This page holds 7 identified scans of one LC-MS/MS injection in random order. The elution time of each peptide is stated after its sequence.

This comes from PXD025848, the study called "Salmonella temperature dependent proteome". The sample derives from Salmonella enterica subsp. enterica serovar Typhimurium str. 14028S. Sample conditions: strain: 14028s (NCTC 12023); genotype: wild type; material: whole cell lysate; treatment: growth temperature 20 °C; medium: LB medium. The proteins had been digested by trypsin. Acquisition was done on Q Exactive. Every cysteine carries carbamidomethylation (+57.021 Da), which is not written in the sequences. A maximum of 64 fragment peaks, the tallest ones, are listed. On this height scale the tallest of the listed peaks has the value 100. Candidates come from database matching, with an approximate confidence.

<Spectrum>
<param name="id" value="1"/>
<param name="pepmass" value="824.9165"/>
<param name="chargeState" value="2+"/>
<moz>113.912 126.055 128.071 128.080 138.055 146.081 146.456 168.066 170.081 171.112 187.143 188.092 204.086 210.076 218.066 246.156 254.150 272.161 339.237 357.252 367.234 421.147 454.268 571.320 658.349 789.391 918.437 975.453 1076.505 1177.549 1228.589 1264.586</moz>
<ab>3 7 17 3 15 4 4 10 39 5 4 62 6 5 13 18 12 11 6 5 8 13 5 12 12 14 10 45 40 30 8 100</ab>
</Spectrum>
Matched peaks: y12 (1264.586); y9 (975.453); y10 (1076.505); y11 (1177.549); y2 (246.156); y7 (789.391); y6 (658.349); b3-H2O (254.150); y5 (571.320); b3 (272.161); y8 (918.437); b4-H2O (367.234); b5-H2O (454.268); b2 (171.112)
Plausible peptides: {"IGTISTTGEMSPLDAR": "99%"}
RT: 87.0 min

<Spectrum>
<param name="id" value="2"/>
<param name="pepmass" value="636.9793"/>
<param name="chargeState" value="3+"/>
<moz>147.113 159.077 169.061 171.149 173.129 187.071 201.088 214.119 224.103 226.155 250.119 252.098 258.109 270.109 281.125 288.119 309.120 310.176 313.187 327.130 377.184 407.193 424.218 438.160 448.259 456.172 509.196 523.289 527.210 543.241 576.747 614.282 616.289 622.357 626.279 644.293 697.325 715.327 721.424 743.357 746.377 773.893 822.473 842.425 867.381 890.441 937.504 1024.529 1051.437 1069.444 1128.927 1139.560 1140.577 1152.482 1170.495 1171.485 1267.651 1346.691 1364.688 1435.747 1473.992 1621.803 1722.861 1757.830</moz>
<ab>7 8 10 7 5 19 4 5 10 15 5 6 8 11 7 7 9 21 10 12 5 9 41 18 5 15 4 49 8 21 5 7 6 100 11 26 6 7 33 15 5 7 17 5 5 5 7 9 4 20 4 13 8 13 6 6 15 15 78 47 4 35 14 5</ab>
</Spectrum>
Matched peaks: y5 (622.357); y4 (523.289); y13 (1435.747); y3 (424.218); y15 (1621.803); y6 (721.424); b13(2+) (644.293); y2 (310.176); int. PKDSD (543.241); b11-H2O (1069.444); b2 (187.071); y7 (822.473); y11 (1267.651); b5-H2O (456.172); b15(2+) (743.357); y12-H2O (1346.691); int. PK (226.155); y16 (1722.861); y10 (1139.560); b4-H2O (327.130); b3-H2O (270.109); b2-H2O (169.061); int. VVN (313.187); y3-NH3 (407.193); y9 (1024.529); a2 (159.077); b6-H2O (527.210); int. GEA (258.109); b3 (288.119); y14-H2O(2+) (773.893); y1 (147.113); y8 (937.504); b12-NH3 (1171.485); b12-H2O (1170.495); int. VN (214.119); y17(2+) (890.441); int. VNY (377.184); b9-H2O (867.381); int. EA (201.088)
Plausible peptides: {"EGTGEAPKDSDTVVVNYK": "99%"}
RT: 55.4 min

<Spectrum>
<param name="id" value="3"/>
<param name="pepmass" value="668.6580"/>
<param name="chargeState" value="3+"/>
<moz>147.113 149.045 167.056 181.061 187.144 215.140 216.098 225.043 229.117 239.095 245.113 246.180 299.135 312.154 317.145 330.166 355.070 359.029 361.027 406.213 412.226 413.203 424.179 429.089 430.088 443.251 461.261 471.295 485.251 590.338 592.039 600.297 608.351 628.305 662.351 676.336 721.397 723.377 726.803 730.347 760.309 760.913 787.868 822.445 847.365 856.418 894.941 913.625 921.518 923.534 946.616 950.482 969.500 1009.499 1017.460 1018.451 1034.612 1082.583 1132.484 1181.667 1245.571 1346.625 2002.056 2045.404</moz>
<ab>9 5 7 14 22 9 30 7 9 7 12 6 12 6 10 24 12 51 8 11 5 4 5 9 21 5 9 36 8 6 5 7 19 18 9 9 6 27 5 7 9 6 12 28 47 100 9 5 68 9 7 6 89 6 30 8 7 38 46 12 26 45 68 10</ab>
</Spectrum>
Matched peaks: b9-H2O (969.500); y7 (847.365); y10 (1132.484); y12 (1346.625); b2 (216.098); y9 (1017.460); y11 (1245.571); int. TID (330.166); b3-H2O (299.135); y14(2+) (787.868); y3 (406.213); b3 (317.145); y16(2+) (894.941); y1 (147.113); y6 (760.309); y5 (600.297); y13(2+) (730.347); y2 (246.180); int. TID-H2O (312.154); int. TIDL (443.251); y7(2+) (424.179); b4-H2O (412.226); b4-NH3 (413.203)
Plausible peptides: {"SQTIDLTLDGLSCGHCVK": "99%"}
Probably mixed in: RQLDDLDLIVVDHPQVK (3+, m/z 668.37): y4 (471.295); y5 (608.351); b5 (628.305); y6 (723.377); y7 (822.445); b7 (856.418); y8 (921.518); b9 (1082.583)
RT: 90.4 min

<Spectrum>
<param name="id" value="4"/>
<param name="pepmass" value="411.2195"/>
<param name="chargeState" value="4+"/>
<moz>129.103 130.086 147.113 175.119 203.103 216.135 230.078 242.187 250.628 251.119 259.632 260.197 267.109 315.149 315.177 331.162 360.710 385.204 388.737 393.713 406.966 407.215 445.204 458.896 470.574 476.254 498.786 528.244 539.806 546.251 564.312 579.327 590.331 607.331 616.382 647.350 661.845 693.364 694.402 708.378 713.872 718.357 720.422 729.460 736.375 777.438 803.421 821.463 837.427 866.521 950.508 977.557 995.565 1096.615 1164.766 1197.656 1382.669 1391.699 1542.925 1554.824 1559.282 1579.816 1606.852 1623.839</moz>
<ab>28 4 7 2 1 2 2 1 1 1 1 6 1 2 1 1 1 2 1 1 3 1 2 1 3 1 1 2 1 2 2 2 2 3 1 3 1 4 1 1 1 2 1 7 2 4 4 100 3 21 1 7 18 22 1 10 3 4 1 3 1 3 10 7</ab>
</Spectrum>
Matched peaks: y1-H2O (129.103); y9 (1096.615); y7 (866.521); y8 (995.565); y10 (1197.656); y8-H2O (977.557); y1 (147.113); y6 (729.460); y2 (260.197); y1-NH3 (130.086); y13 (1554.824); y11-H2O(2+) (647.350); precursor-NH3(4+) (406.966); b12 (1382.669); b2 (216.135); b4 (445.204); y10-H2O(2+) (590.331); b5-H2O (528.244); b5 (546.251); b6-H2O(2+) (315.149); y9-H2O(2+) (539.806); y12(3+) (476.254); b3 (331.162); y5 (616.382); precursor-NH3(4+) iso1 (407.215); y12(2+) (713.872); y2-H2O (242.187)
Plausible peptides: {"SKDNTTEHLRAELK": "99%"}
RT: 36.3 min

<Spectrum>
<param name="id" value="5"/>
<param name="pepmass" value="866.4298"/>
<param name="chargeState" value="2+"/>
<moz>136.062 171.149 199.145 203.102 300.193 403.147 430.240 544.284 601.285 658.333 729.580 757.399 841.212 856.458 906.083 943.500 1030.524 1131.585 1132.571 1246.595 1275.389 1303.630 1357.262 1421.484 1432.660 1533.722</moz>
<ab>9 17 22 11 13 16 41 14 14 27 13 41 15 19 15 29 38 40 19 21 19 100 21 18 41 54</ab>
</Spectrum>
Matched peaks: y13 (1303.630); y15 (1533.722); y4 (430.240); y7 (757.399); y14 (1432.660); y11 (1131.585); y10 (1030.524); y9 (943.500); y6 (658.333); b2 (199.145); y12 (1246.595); y8 (856.458); a2 (171.149); int. TEGD (403.147); y5 (544.284); b6 (601.285); b3 (300.193)
Plausible peptides: {"VVTEGDTSSVVNNPTGR": "99%"}
RT: 58.3 min

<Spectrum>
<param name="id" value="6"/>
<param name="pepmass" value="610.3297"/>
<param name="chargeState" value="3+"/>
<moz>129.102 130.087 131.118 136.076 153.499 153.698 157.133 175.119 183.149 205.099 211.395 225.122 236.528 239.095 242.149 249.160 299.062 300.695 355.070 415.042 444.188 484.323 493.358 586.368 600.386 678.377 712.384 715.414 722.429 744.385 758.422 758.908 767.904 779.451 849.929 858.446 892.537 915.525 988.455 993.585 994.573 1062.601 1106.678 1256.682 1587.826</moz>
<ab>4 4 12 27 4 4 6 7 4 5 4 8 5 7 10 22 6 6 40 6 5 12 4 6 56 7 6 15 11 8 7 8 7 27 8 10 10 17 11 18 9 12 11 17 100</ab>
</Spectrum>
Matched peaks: y14 (1587.826); y5 (600.386); y11 (1256.682); y8 (915.525); y6 (715.414); y9 (1062.601); b2 (242.149); y15(2+) (858.446); b2-NH3 (225.122); y15-NH3(2+) (849.929); y12(2+) (678.377); y5(2+) (300.695); y1-H2O (129.102); y1-NH3 (130.087)
Plausible peptides: {"LQTMVGHFSIDPSRIK": "99%"}
Probably mixed in: IYEDNSLTIGHTPLVR (3+, m/z 609.99): y1 (175.119); y4 (484.323); y6 (722.429); y7 (779.451); y8 (892.537); y9 (993.585)
RT: 86.4 min

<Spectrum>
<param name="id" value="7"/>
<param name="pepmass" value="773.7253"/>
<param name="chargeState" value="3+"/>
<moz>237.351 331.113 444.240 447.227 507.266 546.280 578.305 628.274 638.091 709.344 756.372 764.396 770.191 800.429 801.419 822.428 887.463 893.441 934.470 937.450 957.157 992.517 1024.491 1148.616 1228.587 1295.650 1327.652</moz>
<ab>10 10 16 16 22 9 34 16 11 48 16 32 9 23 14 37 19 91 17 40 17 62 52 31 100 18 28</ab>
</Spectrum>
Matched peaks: y11 (1228.587); b9 (893.441); b10 (992.517); y9 (1024.491); y6 (709.344); y8 (937.450); y7 (822.428); y5 (578.305); b8 (764.396); b12 (1148.616); y12 (1327.652); y4 (507.266); b13 (1295.650); b9(2+) (447.227)
Plausible peptides: {"ATAHLGNVEVVGFSDLMANFAR": "99%"}
RT: 118.3 min